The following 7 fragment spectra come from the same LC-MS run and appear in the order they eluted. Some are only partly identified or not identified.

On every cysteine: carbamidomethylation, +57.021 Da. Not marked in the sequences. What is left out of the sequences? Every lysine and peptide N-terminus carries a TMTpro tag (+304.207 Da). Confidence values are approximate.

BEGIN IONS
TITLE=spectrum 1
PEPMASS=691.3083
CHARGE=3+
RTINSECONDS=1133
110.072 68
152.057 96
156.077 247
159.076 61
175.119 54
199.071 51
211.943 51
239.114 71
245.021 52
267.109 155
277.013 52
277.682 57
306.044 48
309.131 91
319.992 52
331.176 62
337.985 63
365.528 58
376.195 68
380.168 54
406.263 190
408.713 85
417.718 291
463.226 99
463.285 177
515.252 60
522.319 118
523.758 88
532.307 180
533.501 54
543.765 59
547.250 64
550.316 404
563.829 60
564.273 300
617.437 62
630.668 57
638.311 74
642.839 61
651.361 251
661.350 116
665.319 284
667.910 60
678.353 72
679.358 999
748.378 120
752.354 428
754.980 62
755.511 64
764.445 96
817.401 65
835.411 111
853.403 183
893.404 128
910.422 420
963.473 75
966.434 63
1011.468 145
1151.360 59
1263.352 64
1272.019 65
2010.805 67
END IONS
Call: TGSES(ph)SQTGTSTTSSRN
Match probability: 55%
Next best: TGSESS(ph)QTGTSTTSSRN (40%)
From protein: Eukaryotic translation initiation factor 4B (EIF4B, P23588); Species: Homo sapiens
Annotated peaks for the first candidate:
159.076,int(TG)
376.195,y3
406.263,b1
463.226,y4
463.285,b2
522.319,a3
532.307,b3-H2O
547.250,y5-NH3
550.316,b3
564.273,y5
651.361,a4
661.350,b4-H2O
665.319,y6
679.358,b4
748.378,b5-H3PO4
752.354,y7
835.411,b6-H3PO4
853.403,y8
893.404,y9-NH3
910.422,y9
963.473,b7-H3PO4
1011.468,y10

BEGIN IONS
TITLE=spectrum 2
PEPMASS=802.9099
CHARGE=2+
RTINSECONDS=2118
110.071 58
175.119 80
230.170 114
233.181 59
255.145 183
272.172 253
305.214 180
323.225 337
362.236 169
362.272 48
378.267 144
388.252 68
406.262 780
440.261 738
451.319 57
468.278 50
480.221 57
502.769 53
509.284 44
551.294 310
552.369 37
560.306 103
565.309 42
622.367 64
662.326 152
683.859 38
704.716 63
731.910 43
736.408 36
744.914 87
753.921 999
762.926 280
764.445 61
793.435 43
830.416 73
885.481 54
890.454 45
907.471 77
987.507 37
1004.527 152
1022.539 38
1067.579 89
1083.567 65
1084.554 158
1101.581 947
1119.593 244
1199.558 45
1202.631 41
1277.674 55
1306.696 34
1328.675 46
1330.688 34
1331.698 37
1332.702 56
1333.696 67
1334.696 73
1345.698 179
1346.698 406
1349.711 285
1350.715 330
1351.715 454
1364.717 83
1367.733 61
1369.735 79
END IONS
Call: TPPNGNLS(ph)PAPR
Match probability: 99%
Mass error: +0.5 ppm; From protein: Protein PRRC2A (PRRC2A, P48634); Species: Homo sapiens; Order not shown by the fragments: P2-N6, L7-S8, P9-A10
Annotated peaks:
175.119,y1
255.145,y2-NH3
272.172,y2
305.214,tag ion
378.267,a1
406.262,b1
440.261,y4
480.221,int(PPNGN)
502.769,y10-H3PO4^2
509.284,y5-H3PO4
551.294,y11-H3PO4^2
622.367,y6-H3PO4
736.408,y7-H3PO4
753.921,p-H3PO4^2
793.435,y8-H3PO4
885.481,b6
907.471,y9-H3PO4
1004.527,y10-H3PO4
1067.579,b8-H3PO4
1101.581,y11-H3PO4
1199.558,y11

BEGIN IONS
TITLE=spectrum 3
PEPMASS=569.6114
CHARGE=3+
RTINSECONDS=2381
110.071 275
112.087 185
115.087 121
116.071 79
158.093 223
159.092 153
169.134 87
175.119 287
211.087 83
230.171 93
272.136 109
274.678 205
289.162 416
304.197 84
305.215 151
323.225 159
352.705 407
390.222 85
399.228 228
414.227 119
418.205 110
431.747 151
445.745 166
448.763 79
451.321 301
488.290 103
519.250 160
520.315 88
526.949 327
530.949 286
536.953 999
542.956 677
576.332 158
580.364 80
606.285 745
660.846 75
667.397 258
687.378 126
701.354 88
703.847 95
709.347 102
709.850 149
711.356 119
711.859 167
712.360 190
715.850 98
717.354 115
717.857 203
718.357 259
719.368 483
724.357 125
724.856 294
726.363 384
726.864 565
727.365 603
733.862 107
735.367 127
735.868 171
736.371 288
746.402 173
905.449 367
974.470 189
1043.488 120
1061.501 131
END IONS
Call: SRSS(ph)WLSTEGGR
Match probability: 80%
Next best: SRS(ph)SWLSTEGGR (15%)
From protein: Rab11 family-interacting protein 5 (RAB11FIP5, Q9BXF6); Species: Homo sapiens
Annotated peaks for the first candidate:
112.087,imm(R-NH3)
158.093,y1-NH3
159.092,imm(W)
175.119,y1
272.136,y3-NH3
274.678,b2^2
289.162,y3
305.215,tag ion
352.705,b4-H3PO4^2
418.205,y4
445.745,b5-H3PO4^2
519.250,y5
536.953,p-H3PO4^3
606.285,y6
660.846,b9-H3PO4^2
701.354,y7-H2O
719.368,y7
905.449,y8
974.470,y9-H3PO4
1061.501,y10-H3PO4

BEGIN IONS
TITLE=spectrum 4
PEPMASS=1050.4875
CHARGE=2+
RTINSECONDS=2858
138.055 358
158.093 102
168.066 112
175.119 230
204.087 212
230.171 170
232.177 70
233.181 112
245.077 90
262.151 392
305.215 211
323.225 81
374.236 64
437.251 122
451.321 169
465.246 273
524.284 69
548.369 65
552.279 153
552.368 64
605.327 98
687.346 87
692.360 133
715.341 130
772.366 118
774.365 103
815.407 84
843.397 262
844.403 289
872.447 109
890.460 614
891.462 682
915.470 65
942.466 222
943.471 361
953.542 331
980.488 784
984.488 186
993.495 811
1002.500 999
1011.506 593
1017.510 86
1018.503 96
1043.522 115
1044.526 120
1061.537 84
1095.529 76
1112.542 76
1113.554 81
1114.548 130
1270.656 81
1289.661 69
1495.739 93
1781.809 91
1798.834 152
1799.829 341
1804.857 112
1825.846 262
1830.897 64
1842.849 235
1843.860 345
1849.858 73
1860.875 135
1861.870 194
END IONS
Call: CSYGAVTS(ph)PTSTLESR
Match probability: 98%
Mass error: +1.8 ppm; From protein: Protein TANC2 (TANC2, Q9HCD6); Species: Homo sapiens; Order not shown by the fragments: P9-T10, T12-E14
Annotated peaks:
158.093,y1-NH3
175.119,y1
262.151,y2
305.215,tag ion
437.251,a1
465.246,b1
524.284,a2
552.279,b2
605.327,y5
687.346,a3
692.360,y6
715.341,b3
772.366,b4
815.407,a5
843.397,b5
872.447,y8-H2O
890.460,y8
891.462,y8 iso1
942.466,b6
1043.522,b7
1044.526,b7 iso1
1112.542,b8-H3PO4
1113.554,b8-H3PO4 iso1

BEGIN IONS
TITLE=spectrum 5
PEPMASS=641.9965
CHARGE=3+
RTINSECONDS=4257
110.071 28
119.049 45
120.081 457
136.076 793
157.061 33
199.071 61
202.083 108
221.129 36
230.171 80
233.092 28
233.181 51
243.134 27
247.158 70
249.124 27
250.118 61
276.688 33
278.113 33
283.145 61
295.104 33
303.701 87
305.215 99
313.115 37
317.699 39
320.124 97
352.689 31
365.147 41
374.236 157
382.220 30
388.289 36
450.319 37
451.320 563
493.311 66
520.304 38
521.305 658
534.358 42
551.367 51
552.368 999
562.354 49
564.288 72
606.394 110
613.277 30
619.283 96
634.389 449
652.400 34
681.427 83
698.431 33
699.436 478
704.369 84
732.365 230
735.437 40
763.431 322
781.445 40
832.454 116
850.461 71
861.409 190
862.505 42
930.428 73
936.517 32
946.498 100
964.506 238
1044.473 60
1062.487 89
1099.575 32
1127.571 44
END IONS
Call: S(ph)FLESNYFTK
Match probability: 99%
Mass error: +0.0 ppm; From protein: Zinc finger C3H1 domain-containing protein (ZFC3H1, O60293); Species: Homo sapiens; Order not shown by the fragments: S1-F2, S5-N6
Annotated peaks:
120.081,imm(F)
136.076,imm(Y)
202.083,int(SN)
221.129,int(FT-CO)
243.134,int(LE)
249.124,int(FT)
250.118,int(NY-CO)
276.688,y2^2
278.113,int(NY)
305.215,tag ion
365.147,int(SNY)
451.320,y1
521.305,b2-H3PO4
534.358,y2-H2O
552.368,y2
619.283,b2
634.389,b3-H3PO4
681.427,y3-H2O
699.436,y3
704.369,a3
732.365,b3
763.431,b4-H3PO4
850.461,b5-H3PO4
861.409,b4
862.505,y4
930.428,b5-H2O
964.506,b6-H3PO4
1044.473,b6-H2O
1062.487,b6
1127.571,b7-H3PO4

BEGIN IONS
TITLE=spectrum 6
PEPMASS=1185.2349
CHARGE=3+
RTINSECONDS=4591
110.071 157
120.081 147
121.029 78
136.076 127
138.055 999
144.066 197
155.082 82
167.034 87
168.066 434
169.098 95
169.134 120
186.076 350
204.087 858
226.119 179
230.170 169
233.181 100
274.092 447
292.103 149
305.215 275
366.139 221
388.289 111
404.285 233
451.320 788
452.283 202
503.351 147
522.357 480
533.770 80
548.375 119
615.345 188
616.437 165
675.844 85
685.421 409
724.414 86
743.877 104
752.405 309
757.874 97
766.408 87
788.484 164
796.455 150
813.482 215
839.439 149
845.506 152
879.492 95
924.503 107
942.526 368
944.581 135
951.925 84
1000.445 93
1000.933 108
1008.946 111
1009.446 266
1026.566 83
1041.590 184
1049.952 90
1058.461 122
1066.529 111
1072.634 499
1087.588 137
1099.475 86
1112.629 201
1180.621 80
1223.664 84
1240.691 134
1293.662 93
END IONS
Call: FYHSTGS(ph)LNGYGCGDNVVQAVEQYAK picked at isotope +1
Match probability: 55%
Next best: FYHST(ph)GSLNGYGCGDNVVQAVEQYAK picked at isotope +1 (40%); FYHS(ph)TGSLNGYGCGDNVVQAVEQYAK picked at isotope +1 (5%)
From protein: A-kinase anchor protein 11 (AKAP11, Q9UKA4); Species: Homo sapiens
Annotated peaks for the first candidate:
110.071,imm(H)
120.081,imm(F)
136.076,imm(Y)
305.215,tag ion
451.320,y1
452.283,b1
522.357,y2
533.770,b7-H3PO4^2
615.345,b2
675.844,b10-H3PO4^2
685.421,y3
724.414,a3
752.405,b3
796.455,y4-NH3
813.482,y4
839.439,b4
924.503,y5-H2O
942.526,y5
951.925,b15-H3PO4^2
1008.946,b16-H3PO4^2
1009.446,b16-H3PO4^2 iso1
1041.590,y6
1066.529,b7-H3PO4
1112.629,y7
1223.664,y8-NH3
1240.691,y8
1293.662,b9-H3PO4

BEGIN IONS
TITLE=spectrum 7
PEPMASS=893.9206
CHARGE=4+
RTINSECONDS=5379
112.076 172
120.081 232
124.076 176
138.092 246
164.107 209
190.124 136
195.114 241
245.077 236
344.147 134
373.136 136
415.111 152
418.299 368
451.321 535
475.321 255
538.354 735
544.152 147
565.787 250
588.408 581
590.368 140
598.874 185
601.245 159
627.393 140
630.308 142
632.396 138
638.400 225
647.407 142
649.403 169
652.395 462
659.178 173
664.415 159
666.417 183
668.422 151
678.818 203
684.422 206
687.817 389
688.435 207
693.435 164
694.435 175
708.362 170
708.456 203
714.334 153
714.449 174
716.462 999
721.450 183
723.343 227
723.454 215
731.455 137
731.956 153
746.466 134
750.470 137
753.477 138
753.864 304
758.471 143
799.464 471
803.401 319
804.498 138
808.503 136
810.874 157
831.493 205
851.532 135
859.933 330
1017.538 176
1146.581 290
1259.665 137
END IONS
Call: LGLQDS(ph)DDEDAAVDIDEQIESMFNSK
Match probability: 90%
Mass error: +3.4 ppm; From protein: Probable ATP-dependent RNA helicase DDX46 (DDX46, Q7L014); Species: Homo sapiens; Order not shown by the fragments: S6-Q18, S21-M22
Annotated peaks:
120.081,imm(F)
344.147,int(DID)
373.136,int(DEQ)
418.299,b1
451.321,y1
475.321,b2
538.354,y2
588.408,b3
652.395,y3
716.462,b4
799.464,y4
831.493,b5
1017.538,y6
1146.581,y7
1259.665,y8

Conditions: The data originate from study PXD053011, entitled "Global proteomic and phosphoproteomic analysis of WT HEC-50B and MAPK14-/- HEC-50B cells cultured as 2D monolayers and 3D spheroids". Sample origin: Homo sapiens. Conditions of this sample: strain: HEC-50B; material: cells; time: 12 days culture; extract: phosphopeptides (Fe-NTA enrichment); mixed conditions: wild type and MAPK14 knockout, 2D monolayer and 3D spheroid; fraction: 3. Digestion of the proteins employed trypsin. Peptides were fragmented with HCD and the spectra were recorded on Orbitrap Exploris 480.